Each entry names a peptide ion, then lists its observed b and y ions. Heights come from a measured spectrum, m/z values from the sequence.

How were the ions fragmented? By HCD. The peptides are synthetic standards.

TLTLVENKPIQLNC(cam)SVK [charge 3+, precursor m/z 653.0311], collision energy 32
147.113 31 y1
215.139 76 b2
316.187 14 b3
493.244 12 y4
593.834 7 y10(2+)
607.287 17 y5
650.856 12 y11(2+)
715.377 25 y12(2+)
720.371 17 y6
764.911 63 y13(2+)
821.453 26 y14(2+)
848.429 17 y7
871.977 70 y15(2+)
961.514 9 y8
1058.566 100 y9
1186.661 10 y10
1300.704 9 y11
1429.747 8 y12

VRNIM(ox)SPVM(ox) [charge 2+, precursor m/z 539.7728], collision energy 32
166.053 100 y1
242.156 1 b4(2+)
265.122 8 y2
315.673 5 b5(2+)
359.189 9 b6(2+)
362.174 31 y3
370.220 3 b3
407.716 6 b7(2+)
449.206 15 y4
457.250 2 b8(2+)
483.304 9 b4
596.242 1 y5
630.339 27 b5
717.371 56 b6
814.424 2 b7
913.492 56 b8
979.470 1 y8

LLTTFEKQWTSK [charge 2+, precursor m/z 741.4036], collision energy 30
147.113 10 y1
227.175 43 b2
234.145 26 y2
328.223 11 b3
335.193 17 y3
429.271 2 b4
521.272 15 y4
527.272 12 y8(2+)
577.796 27 y9(2+)
628.320 100 y10(2+)
649.330 14 y5
684.862 35 y11(2+)
705.382 2 b6
777.425 25 y6
833.477 1 b7
906.468 33 y7
961.535 7 b8
1053.536 39 y8
1147.615 7 b9
1154.584 34 y9
1248.662 5 b10
1255.632 55 y10
1368.716 2 y11

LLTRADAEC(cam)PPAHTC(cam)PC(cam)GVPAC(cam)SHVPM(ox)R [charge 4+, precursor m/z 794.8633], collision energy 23
175.119 6 y1
419.207 23 y3
515.753 7 b9(2+)
535.747 98 y9(2+)
627.937 10 y16(3+)
655.334 9 y5
670.388 6 b6
716.318 14 y19(3+)
716.854 8 b13(2+)
742.366 9 y6
767.378 8 b14(2+)
812.362 9 b22(3+)
822.349 10 y14(2+)
847.393 30 b15(2+)
872.873 7 y15(2+)
887.059 26 b24(3+)
902.397 7 y7
920.082 17 b25(3+)
973.434 7 y8
975.935 6 b17(2+)
1004.445 68 b18(2+)
1025.447 6 y18(2+)
1030.499 20 b9
1053.979 100 b19(2+)
1070.487 47 y9
1218.040 6 b22(2+)

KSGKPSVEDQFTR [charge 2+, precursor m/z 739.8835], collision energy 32
175.119 5 y1
216.134 5 b2
273.156 10 b3
276.167 1 y2
401.251 34 b4
423.235 1 y3
498.303 1 b5
539.762 7 y9(2+)
551.294 17 y4
603.809 3 y10(2+)
632.320 4 y11(2+)
666.321 5 y5
675.836 7 y12(2+)
684.404 1 b7
795.363 5 y6
813.446 1 b8
894.432 4 y7
928.473 4 b9
981.464 7 y8
1078.516 100 y9
1206.611 1 y10
1263.633 4 y11
1304.648 1 b12
1350.665 6 y12

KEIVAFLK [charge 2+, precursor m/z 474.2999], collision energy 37
147.113 100 y1
258.145 24 b2
260.197 76 y2
371.229 18 b3
407.265 55 y3
410.252 1 y7(2+)
470.297 10 b4
478.302 58 y4
541.334 27 b5
577.371 38 y5
688.403 20 b6
690.455 40 y6
801.487 7 b7
819.497 33 y7